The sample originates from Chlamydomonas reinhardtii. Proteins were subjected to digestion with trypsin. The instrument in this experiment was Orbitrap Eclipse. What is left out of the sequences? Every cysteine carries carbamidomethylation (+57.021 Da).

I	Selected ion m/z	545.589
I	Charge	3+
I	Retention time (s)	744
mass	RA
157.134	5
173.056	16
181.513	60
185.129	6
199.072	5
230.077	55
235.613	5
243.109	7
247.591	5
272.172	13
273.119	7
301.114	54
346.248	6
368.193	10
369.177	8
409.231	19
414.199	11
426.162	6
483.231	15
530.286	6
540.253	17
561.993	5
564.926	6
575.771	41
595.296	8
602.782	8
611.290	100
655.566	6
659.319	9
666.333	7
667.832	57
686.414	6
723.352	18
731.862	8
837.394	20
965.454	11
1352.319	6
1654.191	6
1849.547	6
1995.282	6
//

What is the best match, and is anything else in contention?
DGGALAANGANGAADHPR
Confidence in the match: near certain

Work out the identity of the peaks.
272.17 y2 +PR; 409.23 y3 +H; 595.30 y5 +AD; 666.33 y6 +A; 723.35 y7 +G; 837.39 y8 +N; 965.45 y10 +GA; 483.23 y10^2; 540.25 y11^2 +N; 575.77 y12^2 +A; 611.29 y13^2 +A; 667.83 y14^2 +L; 731.86 y16^2 +GA; 173.06 b2 +DG; 230.08 b3 +G; 301.11 b4 +A; 414.20 b5 +L; 602.78 y13-17^2; 659.32 y14-17^2; 273.12 a4; 157.13 internal-AL-28; 185.13 internal-AL; 243.11 internal-ANG